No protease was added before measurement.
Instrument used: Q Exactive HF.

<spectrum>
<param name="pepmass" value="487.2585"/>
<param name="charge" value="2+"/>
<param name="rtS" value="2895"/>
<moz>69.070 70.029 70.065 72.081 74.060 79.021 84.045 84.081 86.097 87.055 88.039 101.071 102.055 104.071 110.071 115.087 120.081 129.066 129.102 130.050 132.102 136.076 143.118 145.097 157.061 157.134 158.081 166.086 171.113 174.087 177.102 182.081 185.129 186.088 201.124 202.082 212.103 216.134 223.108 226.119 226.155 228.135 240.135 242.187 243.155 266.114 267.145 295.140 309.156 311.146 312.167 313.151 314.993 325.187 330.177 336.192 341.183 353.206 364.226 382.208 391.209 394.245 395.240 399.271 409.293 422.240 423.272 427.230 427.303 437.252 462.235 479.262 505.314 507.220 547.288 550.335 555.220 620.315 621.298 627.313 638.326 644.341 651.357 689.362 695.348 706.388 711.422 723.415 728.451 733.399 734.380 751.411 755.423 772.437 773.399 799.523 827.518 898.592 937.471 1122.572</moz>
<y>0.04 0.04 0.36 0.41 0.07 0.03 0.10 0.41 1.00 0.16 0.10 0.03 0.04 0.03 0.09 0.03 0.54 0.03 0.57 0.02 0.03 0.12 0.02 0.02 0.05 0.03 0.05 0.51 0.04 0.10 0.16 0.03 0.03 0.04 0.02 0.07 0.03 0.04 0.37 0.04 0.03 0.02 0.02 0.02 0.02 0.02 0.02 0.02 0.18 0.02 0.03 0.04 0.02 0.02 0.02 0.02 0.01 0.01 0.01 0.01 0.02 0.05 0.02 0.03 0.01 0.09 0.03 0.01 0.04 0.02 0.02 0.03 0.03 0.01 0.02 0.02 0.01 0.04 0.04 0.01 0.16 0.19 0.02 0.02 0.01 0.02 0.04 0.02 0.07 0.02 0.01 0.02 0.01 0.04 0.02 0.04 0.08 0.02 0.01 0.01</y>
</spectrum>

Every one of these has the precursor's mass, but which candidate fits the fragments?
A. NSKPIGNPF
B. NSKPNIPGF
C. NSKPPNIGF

C - NSKPPNIGF.

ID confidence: secure
Peak annotations:
- 70.065: imm. P
- 84.081: imm. K-NH3
- 86.097: imm. L/I
- 87.055: a1
- 120.081: imm. F
- 143.118: int. IG-CO
- 166.086: y1
- 171.113: int. IG
- 174.087: a2
- 202.082: b2
- 212.103: int. PN
- 216.134: int. SK
- 223.108: y2
- 226.155: int. KP
- 228.135: int. NI
- 309.156: int. PPN
- 312.167: b3-H2O
- 313.151: b3-NH3
- 325.187: int. PNI
- 330.177: b3
- 336.192: y3
- 382.208: int. PNIG
- 422.240: int. PPNI
- 427.230: b4
- 437.252: int. KPPN
- 479.262: int. PPNIG
- 547.288: y5
- 620.315: b6-H2O
- 621.298: b6-NH3
- 627.313: y6-NH3
- 638.326: b6
- 644.341: y6
- 723.415: a7
- 733.399: b7-H2O
- 734.380: b7-NH3
- 751.411: b7
- 772.437: y7